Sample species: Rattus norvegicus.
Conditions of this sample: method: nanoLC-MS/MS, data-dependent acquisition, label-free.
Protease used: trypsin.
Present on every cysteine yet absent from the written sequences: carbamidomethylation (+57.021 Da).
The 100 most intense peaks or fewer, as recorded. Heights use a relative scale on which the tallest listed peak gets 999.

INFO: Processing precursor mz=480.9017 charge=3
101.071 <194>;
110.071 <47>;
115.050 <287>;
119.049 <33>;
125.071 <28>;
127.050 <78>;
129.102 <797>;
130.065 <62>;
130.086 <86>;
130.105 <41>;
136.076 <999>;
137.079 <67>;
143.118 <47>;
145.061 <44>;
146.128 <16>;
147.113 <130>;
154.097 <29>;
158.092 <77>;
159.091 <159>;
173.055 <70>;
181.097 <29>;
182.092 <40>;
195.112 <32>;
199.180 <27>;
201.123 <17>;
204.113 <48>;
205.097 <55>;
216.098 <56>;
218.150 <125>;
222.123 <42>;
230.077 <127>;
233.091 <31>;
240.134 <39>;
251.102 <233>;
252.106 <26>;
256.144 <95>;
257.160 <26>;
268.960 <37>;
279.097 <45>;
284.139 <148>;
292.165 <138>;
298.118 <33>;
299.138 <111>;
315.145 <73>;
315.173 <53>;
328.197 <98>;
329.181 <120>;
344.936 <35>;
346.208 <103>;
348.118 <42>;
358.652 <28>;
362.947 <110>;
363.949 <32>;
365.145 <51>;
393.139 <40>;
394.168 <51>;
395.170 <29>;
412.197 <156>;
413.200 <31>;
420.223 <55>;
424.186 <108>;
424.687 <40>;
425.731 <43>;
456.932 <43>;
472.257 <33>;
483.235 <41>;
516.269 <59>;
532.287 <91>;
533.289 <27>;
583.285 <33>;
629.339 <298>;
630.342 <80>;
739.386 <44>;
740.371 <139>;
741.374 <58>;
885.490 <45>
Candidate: GGDYYKQPWQAK
Assignment confidence: 99%
Mods: none | Elemental formula: C67H93N17O19 | Calculated monoisotopic mass: 1439.6834 Da | Precursor error: -0.1 ppm | Share of listed intensity explained: 77% | Measured neutral mass: 1439.683 Da | Stretches of unproven order: K6-Q7
Interpreted peaks: y1 (147.113), y2 (218.150), y3 (346.208), y4 (532.287), y5 (629.339), y5^2 (315.173), y7 (885.490), b2 (115.050), b3 (230.077), b4 (393.139), y1-H2O (129.102), y1-NH3 (130.086), y2-NH3 (201.123), y3-H2O (328.197), y3-NH3 (329.181), y6-NH3 (740.371), y8-NH3^2 (516.269), a4 (365.145), int. GD-CO (145.061), int. GD (173.055), int. DY-CO (251.102), int. PW-CO (256.144), int. KQ (257.160), int. DY (279.097), int. PW (284.139), int. YK (292.165), int. WQ (315.145), int. QPW (412.197), int. YKQ (420.223), int. PWQA (483.235), int. YYKQ (583.285), imm Q (101.071), imm Y (136.076), imm W (159.091), y1-H2O 13C (130.105), imm Y 13C (137.079), int. DY-CO 13C (252.106), int. QPW 13C (413.200), y4 13C (533.289), y5 13C (630.342), y6-NH3 13C (741.374)